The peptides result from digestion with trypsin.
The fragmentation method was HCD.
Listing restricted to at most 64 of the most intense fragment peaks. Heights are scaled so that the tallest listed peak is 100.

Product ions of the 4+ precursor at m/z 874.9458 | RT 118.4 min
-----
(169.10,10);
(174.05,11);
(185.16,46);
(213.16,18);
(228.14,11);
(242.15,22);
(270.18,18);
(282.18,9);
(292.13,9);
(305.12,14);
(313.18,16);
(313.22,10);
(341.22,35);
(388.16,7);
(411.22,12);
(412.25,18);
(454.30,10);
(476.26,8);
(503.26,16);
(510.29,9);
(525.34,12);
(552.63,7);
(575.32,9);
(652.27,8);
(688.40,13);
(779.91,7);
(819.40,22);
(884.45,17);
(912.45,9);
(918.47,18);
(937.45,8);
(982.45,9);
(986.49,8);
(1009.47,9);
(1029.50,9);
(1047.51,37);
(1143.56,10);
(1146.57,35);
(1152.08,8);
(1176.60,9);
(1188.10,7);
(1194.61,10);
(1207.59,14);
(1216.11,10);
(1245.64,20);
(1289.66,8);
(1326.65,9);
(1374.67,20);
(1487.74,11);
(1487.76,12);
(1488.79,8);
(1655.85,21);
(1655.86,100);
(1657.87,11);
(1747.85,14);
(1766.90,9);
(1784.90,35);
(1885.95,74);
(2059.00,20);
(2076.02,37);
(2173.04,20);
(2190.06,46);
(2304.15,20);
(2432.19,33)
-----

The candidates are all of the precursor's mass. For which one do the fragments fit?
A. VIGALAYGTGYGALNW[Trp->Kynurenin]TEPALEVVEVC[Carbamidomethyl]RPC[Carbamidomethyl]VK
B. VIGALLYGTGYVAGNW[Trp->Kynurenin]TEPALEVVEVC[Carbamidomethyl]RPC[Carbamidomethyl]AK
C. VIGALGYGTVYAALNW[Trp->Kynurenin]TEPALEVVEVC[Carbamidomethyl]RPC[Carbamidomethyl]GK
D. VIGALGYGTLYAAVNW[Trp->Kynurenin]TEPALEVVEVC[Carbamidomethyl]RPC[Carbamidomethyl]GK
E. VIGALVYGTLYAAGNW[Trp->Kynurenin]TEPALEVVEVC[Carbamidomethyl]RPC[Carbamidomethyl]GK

A, namely VIGALAYGTGYGALNW[Trp->Kynurenin]TEPALEVVEVC[Carbamidomethyl]RPC[Carbamidomethyl]VK.

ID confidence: 85%
Peaks accounted for: int PA (169.10); a2 (185.16); b2 (213.16); int LN (228.14); int IGA (242.15); b3 (270.18); int PAL (282.18); int W[Trp->Kynurenin]T (292.13); int NW[Trp->Kynurenin] (305.12); int GALA (313.18); a4 (313.22); b4 (341.22); int EPAL (411.22); b5 (454.30); y4 (503.26); int PALEV (510.29); b6 (525.34); y14+++ (552.63); b7 (688.40); y13++ (779.91); y6 (819.40); y7 (918.47); y8-H2O (1029.50); y8 (1047.51); y19-NH3++ (1143.56); y9 (1146.57); y19++ (1152.08); b13-H2O (1176.60); b13 (1194.61); y21-NH3++ (1207.59); y21++ (1216.11); y10 (1245.64); y11 (1374.67); y12 (1487.76); y14 (1655.86); y15-H2O (1766.90); y15 (1784.90); y16 (1885.95); y17-NH3 (2059.00); y17 (2076.02); y18-NH3 (2173.04); y18 (2190.06)